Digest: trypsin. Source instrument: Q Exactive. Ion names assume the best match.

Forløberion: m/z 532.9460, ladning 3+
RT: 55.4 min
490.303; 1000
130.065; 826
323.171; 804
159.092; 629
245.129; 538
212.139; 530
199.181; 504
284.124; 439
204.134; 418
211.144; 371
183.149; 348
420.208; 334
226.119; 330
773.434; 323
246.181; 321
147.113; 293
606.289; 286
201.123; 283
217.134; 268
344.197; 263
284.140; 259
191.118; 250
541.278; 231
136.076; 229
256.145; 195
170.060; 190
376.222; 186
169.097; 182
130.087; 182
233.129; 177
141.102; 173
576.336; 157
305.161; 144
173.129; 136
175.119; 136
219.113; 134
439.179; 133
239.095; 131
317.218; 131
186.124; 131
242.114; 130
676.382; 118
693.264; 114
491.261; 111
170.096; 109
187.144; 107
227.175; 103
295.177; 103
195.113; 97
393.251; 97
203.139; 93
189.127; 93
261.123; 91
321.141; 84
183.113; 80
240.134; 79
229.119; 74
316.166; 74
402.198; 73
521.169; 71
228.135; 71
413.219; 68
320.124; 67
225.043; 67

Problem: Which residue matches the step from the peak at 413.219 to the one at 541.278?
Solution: Taking the difference yields 128.059, in agreement with glutamine (Q), residue mass 128.059.

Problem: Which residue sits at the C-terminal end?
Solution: Lysine, K.

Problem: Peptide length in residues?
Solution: A total of 14 residues.

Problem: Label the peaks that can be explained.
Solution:
147.113 y1
246.181 y2
393.251 y3
490.303 y4
676.382 y5
773.434 y6
219.113 b2
316.166 b3
413.219 b4
541.278 b5
130.087 y1-NH3
376.222 y3-NH3
191.118 a2
284.124 internal PAD
323.171 internal PPQ
344.197 internal PFV
491.261 internal PPQPA
606.289 internal PPQPAD
159.092 W immonium

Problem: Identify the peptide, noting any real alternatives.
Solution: FAPPQPADPWPFVK - 99%

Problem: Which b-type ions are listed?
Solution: b2, b3, b4 and b5.

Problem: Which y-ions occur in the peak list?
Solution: y1, y2, y3, y4, y5 and y6.